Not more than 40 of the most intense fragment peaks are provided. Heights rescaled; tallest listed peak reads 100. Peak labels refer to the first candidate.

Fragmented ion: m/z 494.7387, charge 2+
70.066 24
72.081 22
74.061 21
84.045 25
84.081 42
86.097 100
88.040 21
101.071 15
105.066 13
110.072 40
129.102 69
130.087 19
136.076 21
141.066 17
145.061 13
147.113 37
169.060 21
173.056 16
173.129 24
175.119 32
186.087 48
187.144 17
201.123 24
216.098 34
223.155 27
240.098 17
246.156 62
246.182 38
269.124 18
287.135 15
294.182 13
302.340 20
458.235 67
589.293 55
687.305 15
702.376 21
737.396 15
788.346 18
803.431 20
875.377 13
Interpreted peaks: y1 +R at 175.12 | y2 +A at 246.16 | y4 +PD at 458.24 | y5(2+) +D at 287.14 | y6 +N at 687.31 | y7 +T at 788.35 | y8 +S at 875.38 | b2 +LS at 201.12 | a2 at 173.13 | immonium P at 70.07 | immonium T at 74.06 | immonium L/I at 86.10 | immonium D at 88.04
Best hit: LSTNDPDAR - high
Modifications: none
Molecular formula: C39H65N13O17
Error: +0.7 ppm
Intensity explained: 38%
Cleavages seen: 7 of 8
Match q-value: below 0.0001
Residues the ladder does not order: P6-D7

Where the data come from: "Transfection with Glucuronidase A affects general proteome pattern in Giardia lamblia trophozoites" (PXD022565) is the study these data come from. Biological source: Giardia duodenalis assemblage B. Experimental condition: strain: WBC6; material: trophozoites; genotype: wild type (untransfected); medium: modified TYI-S-33. Digestion: trypsin. Acquired on Q Exactive HF with HCD.